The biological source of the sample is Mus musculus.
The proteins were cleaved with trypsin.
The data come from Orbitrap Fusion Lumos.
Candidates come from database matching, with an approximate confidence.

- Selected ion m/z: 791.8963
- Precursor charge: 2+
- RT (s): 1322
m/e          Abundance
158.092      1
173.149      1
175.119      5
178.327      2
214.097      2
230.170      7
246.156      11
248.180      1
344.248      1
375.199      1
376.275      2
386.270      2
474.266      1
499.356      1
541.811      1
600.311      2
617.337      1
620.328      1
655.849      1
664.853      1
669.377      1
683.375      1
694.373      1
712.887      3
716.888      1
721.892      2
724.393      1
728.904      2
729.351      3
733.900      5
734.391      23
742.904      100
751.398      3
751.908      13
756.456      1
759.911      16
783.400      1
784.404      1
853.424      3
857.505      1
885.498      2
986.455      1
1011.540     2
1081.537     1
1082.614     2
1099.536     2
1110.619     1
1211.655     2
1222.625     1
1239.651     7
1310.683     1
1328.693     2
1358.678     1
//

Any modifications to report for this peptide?
Yes. Reportable: a TMT 6/10/11-plex tag on the N-terminus and phosphorylation on S7.

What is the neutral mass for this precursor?
1581.778 Da, where the mass equals 2 times (m/z − 1.00728).

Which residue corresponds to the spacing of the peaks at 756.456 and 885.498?
A residue mass of 129.043, that of glutamate (E), matches the observed gap of 129.042.

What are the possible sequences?
[TMT6plex]-RLQEEGS[Phospho]VEAR
Reliability: confident

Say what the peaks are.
{"742.904": "parent-H3PO4^2", "246.156": "y2", "1239.651": "b9-H3PO4", "230.170": "cleaved tag", "175.119": "y1", "729.351": "y7-H3PO4", "885.498": "b5", "1099.536": "y10-H3PO4", "1011.540": "b7-H3PO4", "386.270": "b1", "600.311": "y6-H3PO4", "756.456": "b4", "620.328": "b9-H3PO4^2", "1310.683": "b10-H3PO4", "857.505": "a5", "375.199": "y3", "499.356": "b2", "986.455": "y9-H3PO4", "474.266": "y4", "158.092": "y1-NH3", "655.849": "b10-H3PO4^2", "1110.619": "b8-H3PO4"}